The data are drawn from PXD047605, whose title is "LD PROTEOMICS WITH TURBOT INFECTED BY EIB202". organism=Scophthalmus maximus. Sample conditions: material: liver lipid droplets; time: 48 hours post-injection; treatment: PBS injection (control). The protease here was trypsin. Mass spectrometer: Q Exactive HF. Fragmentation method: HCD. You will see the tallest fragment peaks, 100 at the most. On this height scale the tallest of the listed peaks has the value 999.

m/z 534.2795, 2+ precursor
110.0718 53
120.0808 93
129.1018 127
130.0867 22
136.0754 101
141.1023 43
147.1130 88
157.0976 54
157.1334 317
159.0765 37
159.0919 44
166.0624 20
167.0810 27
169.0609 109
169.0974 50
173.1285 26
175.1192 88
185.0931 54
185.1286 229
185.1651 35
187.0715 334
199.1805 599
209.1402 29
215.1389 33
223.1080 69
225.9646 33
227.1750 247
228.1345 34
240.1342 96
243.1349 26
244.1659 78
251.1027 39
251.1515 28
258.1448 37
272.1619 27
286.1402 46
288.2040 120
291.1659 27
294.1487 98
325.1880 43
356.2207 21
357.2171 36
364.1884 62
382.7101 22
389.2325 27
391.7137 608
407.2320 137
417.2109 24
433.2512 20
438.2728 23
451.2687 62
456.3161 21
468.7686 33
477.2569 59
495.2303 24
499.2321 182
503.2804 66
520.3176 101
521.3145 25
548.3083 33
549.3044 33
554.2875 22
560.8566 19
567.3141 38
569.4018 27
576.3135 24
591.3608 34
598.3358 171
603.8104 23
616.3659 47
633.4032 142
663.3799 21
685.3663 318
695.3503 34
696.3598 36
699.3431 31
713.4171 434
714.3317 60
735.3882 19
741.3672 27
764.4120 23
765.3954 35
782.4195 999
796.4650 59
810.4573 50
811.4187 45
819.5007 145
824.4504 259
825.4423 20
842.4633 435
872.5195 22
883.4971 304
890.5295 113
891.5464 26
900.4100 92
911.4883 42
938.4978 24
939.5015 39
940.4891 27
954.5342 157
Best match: EGVPSFYIR
Chance of being right: 0.99
Mods: none
Formula: C50H74N12O14
Calculated monoisotopic mass: 1066.5447 Da
Precursor mass error: -0.3 ppm
Backbone bonds with an ion: 7 of 8
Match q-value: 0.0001
Protein match: Eukaryotic translation initiation factor 3 subunit C (eif3c, A0A2U9CM80)
Position in protein: 99-107
Assignments:
F immonium	120.0808
Y immonium	136.0754
a2	159.0765
b2-H2O	169.0609
y1	175.1192
b2	187.0715
a3	258.1448
b3	286.1402
y2	288.2040
y6-H2O^2	382.7101
y6^2	391.7137
y3	451.2687
y4	598.3358
y5	685.3663
y6-H2O	764.4120
y6-NH3	765.3954
y6	782.4195
Probably co-isolated: IASYLILM[Oxidation]K, 2+, precursor 534.32. Ions: y1 147.1130, b2 185.1286, b3 272.1619, y2 294.1487, y3 407.2320, y4 520.3176, b5 548.3083, y5 633.4032, y6 796.4650, y7 883.4971, y8 954.5342